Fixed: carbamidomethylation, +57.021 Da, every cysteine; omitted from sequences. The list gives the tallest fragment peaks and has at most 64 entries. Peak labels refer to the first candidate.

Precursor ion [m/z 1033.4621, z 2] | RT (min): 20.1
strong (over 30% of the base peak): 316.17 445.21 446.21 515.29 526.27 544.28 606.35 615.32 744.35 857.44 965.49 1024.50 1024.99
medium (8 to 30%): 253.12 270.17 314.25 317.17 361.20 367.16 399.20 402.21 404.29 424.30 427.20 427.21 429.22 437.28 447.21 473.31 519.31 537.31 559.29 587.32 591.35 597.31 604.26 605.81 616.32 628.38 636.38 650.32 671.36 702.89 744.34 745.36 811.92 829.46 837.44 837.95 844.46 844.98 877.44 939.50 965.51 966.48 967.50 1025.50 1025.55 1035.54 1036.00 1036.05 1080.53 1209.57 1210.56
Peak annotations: 316.17 (b2); 404.29 (y3); 427.21 (b3-H2O); 445.21 (b3); 519.31 (y4); 526.27 (b4-H2O); 544.28 (b4); 587.32 (a5); 597.31 (b5-H2O); 606.35 (y5); 615.32 (b5); 616.32 (b5 13C); 744.35 (b6); 745.36 (b6 13C); 829.46 (a7); 857.44 (b7); 965.49 (y8); 1024.50 (prec-H2O(2+)); 1080.53 (y9); 1209.57 (y10)
Peptide candidates: {"EWEVAEIEDPFDSDEKK": "near certain"}
Molecular formula: C91H132N20O35
Error: -3.3 ppm
Matched intensity: 47%
Bonds covered: 11 of 16
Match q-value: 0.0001
Protein match: Tricalbin-3 (TCB3, Q03640)
Position in protein: 975-991
Precursor neutral mass: 2064.910 Da
Order not shown by the fragments: E1-W2, P10-D12, E15-K17

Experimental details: The sample is from Saccharomyces cerevisiae. Sample details: strain: BY4741; material: isolated vacuoles; genotype: vps35 deletion; time: stationary phase. The proteins underwent trypsin digestion. Expect fragment mass errors of up to 0.5 m/z.